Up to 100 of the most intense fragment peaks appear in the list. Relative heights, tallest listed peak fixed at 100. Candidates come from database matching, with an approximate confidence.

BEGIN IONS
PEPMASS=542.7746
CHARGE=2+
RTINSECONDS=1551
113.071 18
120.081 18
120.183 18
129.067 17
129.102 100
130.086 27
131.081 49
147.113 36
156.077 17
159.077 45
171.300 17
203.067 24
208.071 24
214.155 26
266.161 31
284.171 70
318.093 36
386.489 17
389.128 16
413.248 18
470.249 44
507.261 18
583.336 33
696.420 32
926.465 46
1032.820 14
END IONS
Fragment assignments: 147.113 y1+ +K, 284.171 y2+ +H, 470.249 y3+ +W, 583.336 y4+ +L, 696.420 y5+ +L, 926.465 y7+ +DD, 507.261 y8++ +S, 159.077 b2+ +AS, 389.128 b4+ +DD, 129.102 y1-H2O+, 130.086 y1-NH3+, 266.161 y2-H2O+, 131.081 a2+, 203.067 internal SD, 318.093 internal SDD
Suggested sequence: ASDDLLWHK - 99%
Chemical formula: C49H73N13O15
Matched intensity: 75%
Bond coverage: 7 of 8
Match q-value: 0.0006
Measured neutral mass: 1083.535 Da

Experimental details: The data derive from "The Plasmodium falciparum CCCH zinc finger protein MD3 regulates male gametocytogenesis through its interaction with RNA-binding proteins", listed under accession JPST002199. Enzyme: trypsin. Fragmentation by HCD.